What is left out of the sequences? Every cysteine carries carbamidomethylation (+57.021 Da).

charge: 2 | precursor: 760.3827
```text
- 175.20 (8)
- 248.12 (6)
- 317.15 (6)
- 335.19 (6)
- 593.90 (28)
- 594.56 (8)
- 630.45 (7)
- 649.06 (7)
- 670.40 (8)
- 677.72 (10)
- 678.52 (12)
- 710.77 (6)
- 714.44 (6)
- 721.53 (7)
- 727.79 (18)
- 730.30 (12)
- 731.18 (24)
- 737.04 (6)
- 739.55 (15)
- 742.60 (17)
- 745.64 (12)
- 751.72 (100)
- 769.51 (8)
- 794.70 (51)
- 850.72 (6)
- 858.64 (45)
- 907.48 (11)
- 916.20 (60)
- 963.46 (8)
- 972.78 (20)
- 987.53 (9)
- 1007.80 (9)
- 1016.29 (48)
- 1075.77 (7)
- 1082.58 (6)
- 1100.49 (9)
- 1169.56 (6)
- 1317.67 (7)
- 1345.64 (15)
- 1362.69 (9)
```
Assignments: 175.20 y1, 317.15 b3-NH3, 593.90 y11++, 670.40 y6, 751.72 prec-H2O++, 769.51 y7, 907.48 y8-H2O, 987.53 b9, 1100.49 b10, 1317.67 a13, 1345.64 b13
Best candidate: FGESSSRVHLSSAR 99%
Calculated mass: 1518.7539 Da; Precursor error: -2.0 ppm; Bond coverage: 6 of 13; Protein's organism: Pogona vitticeps; Observed mass: 1518.751 Da; Residues whose order the peaks leave open: F1-E3, S4-R7, S11-A13

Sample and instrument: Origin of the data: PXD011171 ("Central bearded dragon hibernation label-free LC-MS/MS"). The sample was taken from Pogona vitticeps. Proteins were subjected to digestion with trypsin. Spectra were acquired on Orbitrap Fusion Lumos. Fragment masses are of low resolution, good to about 0.5 m/z.